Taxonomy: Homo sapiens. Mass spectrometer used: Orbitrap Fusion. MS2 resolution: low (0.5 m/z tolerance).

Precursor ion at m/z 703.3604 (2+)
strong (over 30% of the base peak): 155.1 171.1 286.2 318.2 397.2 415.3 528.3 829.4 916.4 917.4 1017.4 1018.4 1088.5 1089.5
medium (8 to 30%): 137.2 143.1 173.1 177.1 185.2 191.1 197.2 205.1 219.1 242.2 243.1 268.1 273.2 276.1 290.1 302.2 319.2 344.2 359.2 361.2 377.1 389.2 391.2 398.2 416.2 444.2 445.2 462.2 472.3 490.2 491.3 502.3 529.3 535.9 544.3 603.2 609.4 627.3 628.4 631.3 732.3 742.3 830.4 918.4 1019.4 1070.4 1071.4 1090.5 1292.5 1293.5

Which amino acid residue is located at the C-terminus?
That is lysine (K).

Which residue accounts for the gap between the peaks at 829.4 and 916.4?
The two peaks differ by 87.0; this matches serine (S), residue mass 87.0.

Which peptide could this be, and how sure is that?
* LGFATSSDVIEMK[Label:13C(6)15N(2)]	0.99

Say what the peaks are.
y1 at 155.1 | y2 at 286.2 | y3 at 415.3 | y4 at 528.3 | y5 at 627.3 | y6 at 742.3 | y7 at 829.4 | y8 at 916.4 | y9 at 1017.4 | y10 at 1088.5 | y12 at 1292.5 | b2 at 171.1 | b3 at 318.2 | b4 at 389.2 | b5 at 490.2 | y1-H2O at 137.2 | y2-H2O at 268.1 | y3-H2O at 397.2 | b5-H2O at 472.3 | a2 at 143.1 | a3 at 290.1 | a4 at 361.2 | a5 at 462.2 | y5-H2O or y11-H2O++ at 609.4 | y3 iso1 at 416.2 | y4 iso1 at 529.3 | y5 iso1 at 628.4 | y7 iso1 at 830.4 | y8 iso1 at 917.4 | y9 iso1 at 1018.4 | y10 iso1 at 1089.5 | y12 iso1 at 1293.5

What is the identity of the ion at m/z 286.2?
The peak at m/z 286.2 is the ion y2, which here means the last 2 residues (MK), charge 1+.

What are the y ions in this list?
y1, y2, y3, y4, y5, y6, y7, y8, y9, y10 and y12.

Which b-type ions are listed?
b2, b3, b4 and b5.

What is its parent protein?
Exosome RNA helicase MTR4 (MTREX, P42285), residues 861 to 873.